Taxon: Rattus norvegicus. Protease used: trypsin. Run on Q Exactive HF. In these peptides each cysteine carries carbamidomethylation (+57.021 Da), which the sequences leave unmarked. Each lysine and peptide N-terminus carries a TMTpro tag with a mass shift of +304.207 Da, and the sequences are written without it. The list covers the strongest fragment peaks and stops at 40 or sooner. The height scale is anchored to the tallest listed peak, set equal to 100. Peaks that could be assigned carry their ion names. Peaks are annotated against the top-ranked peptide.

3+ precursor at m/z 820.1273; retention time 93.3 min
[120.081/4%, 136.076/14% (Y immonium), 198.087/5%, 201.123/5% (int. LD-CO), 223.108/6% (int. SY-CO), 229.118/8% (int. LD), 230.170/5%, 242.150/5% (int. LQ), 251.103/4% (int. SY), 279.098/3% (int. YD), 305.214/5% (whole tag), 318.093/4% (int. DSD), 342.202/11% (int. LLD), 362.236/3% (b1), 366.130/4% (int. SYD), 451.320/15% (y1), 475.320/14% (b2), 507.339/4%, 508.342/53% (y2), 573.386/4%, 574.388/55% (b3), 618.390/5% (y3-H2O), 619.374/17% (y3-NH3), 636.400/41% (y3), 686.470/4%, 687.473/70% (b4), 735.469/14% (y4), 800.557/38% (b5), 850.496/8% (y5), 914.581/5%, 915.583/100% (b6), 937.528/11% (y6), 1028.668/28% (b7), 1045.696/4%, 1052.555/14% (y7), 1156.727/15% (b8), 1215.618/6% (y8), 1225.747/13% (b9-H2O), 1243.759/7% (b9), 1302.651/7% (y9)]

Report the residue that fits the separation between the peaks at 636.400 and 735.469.
The step is 99.069; valine (V) has residue mass 99.068 and matches it.

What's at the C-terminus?
K = lysine.

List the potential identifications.
#1 GLVLLDLQSYDSDVQGK (prob. 99%)